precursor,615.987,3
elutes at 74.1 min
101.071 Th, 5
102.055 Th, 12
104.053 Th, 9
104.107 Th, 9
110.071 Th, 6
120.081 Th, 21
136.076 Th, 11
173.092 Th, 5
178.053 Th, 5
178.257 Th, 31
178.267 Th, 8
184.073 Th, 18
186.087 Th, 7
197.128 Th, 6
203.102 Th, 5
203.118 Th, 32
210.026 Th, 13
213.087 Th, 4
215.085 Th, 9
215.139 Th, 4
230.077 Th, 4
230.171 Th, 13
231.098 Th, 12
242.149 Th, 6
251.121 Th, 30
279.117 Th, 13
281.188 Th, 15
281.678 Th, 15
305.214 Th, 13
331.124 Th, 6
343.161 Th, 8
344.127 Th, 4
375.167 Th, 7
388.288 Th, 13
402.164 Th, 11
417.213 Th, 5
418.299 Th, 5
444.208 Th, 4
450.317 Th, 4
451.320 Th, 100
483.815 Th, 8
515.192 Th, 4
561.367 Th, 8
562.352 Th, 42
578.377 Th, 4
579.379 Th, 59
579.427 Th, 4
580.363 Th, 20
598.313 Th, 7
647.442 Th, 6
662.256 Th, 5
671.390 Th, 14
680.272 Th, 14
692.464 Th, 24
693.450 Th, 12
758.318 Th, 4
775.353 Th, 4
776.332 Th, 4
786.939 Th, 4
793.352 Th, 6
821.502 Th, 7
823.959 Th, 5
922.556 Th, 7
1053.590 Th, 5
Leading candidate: FMATNDLMTELQK[TMTpro] - confident
Mods: a TMTpro tag on K13; Theoretical neutral mass: 1844.9337 Da; Explained intensity: 60%; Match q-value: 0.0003; Source protein: Cullin-associated NEDD8-dissociated protein 1 (Cand1, Q6ZQ38); Protein positions: 24-36; Organism: Mus musculus; Measured neutral mass: 1844.939 Da; Order taken from the database: F1-M2, A3-D6
Interpreted peaks: 101.071 (imm. Q) | 102.055 (imm. E) | 104.053 (imm. M) | 120.081 (imm. F) | 173.092 (int AT) | 203.102 (int TE-CO) | 213.087 (int TE-H2O) | 230.077 (int ND) | 231.098 (int TE) | 242.149 (int LQ) | 251.121 (a2) | 279.117 (b2) | 281.678 (y2-NH3 2+) | 305.214 (cleaved tag) | 331.124 (int TND) | 343.161 (int NDL) | 402.164 (int ATND) | 444.208 (int TNDL) | 451.320 (y1) | 561.367 (y2-H2O) | 562.352 (y2-NH3) | 579.379 (y2) | 662.256 (b6-H2O) | 680.272 (b6) | 692.464 (y3) | 775.353 (b7-H2O) | 776.332 (b7-NH3) | 793.352 (b7) | 821.502 (y4) | 922.556 (y5) | 1053.590 (y6)

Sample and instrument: Material from Mus musculus was analysed. Sample details: material: heart. For digestion, trypsin was used. MS/MS on Orbitrap Fusion Lumos, fragmentation by HCD.